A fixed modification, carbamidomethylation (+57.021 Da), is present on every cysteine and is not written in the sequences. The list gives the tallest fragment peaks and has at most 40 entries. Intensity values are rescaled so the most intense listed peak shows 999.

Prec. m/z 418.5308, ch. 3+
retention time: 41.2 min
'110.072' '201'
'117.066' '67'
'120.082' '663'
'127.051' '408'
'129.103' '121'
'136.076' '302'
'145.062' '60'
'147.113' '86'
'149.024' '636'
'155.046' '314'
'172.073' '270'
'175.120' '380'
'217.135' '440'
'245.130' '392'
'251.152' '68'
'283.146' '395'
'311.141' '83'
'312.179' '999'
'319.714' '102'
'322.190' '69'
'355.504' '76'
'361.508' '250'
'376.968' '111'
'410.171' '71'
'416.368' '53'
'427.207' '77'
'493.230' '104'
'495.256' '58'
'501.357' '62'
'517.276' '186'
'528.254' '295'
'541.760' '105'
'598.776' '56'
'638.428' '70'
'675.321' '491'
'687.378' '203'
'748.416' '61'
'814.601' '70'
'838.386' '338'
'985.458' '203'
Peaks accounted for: 110.072 immonium H; 120.082 immonium F; 136.076 immonium Y; 155.046 b2-NH3; 172.073 b2; 175.120 y1; 217.135 int. PF-CO; 245.130 int. PF; 283.146 int. FY-CO; 311.141 int. FY; 312.179 y2; 361.508 y8^3; 427.207 y3; 493.230 y7^2; 528.254 y4; 541.760 y8^2; 598.776 y9^2; 675.321 y5; 838.386 y6; 985.458 y7
Best match: GNPFYFTDHR, probability 99%
Monoisotopic mass: 1252.5625 Da
Precursor mass error: +6.4 ppm
Bonds covered: 9 of 9
From protein: Neural cell adhesion molecule L1-like protein (CHL1, O00533)
Protein positions: 73-82
Species: Homo sapiens
Neutral mass: 1252.571 Da

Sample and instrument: The sample was prepared from Homo sapiens. Spectra were acquired by HCD fragmentation.